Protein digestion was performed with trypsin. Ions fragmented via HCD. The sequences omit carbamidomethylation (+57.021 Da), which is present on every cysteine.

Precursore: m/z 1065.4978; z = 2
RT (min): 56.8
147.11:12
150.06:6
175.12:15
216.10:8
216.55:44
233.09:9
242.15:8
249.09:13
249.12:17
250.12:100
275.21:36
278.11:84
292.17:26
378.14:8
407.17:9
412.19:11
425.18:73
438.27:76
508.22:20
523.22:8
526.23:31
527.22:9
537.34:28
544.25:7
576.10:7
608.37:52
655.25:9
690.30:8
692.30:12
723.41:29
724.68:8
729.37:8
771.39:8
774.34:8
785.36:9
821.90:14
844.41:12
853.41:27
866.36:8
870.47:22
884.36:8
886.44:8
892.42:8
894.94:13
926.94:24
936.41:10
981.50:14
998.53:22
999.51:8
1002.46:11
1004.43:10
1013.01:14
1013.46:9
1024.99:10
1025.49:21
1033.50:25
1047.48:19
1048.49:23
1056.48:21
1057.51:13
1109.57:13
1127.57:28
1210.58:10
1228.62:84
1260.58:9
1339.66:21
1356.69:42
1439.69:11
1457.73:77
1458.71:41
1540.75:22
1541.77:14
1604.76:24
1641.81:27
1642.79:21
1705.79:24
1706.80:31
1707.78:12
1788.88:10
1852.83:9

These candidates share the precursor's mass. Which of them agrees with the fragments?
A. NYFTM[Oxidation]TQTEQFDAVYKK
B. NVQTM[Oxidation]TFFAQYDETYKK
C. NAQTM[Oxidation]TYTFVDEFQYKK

Option A, NYFTM[Oxidation]TQTEQFDAVYKK. Matching the b and y ions to the spectrum gives 20 for A, 6 for B and 3 for C.

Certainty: near certain
Peak labels: 147.11: y_1; 249.09: internal TM[Oxidation]; 249.12: internal FT; 250.12: a_2; 275.21: y_2; 278.11: b_2; 292.17: internal YK; 407.17: b_3-H2O; 412.19: internal YFT; 425.18: b_3; 438.27: y_3; 508.22: b_4-H2O; 526.23: b_4; 537.34: y_4; 608.37: y_5; 655.25: b_5-H2O; 723.41: y_6; 729.37: y_12++; 844.41: y_14-H2O++; 853.41: y_14++; 870.47: y_7; 884.36: b_7-H2O; 894.94: y_15-CH4SO++; 926.94: y_15++; 981.50: y_8-NH3; 998.53: y_8; 1033.50: p-CH4SO++; 1056.48: p-H2O++; 1109.57: y_9-H2O; 1127.57: y_9; 1228.62: y_10; 1339.66: y_11-NH3; 1356.69: y_11; 1457.73: y_12; 1604.76: y_13; 1641.81: y_14-CH4SO; 1705.79: y_14; 1706.80: y_14 isotope; 1788.88: y_15-CH4SO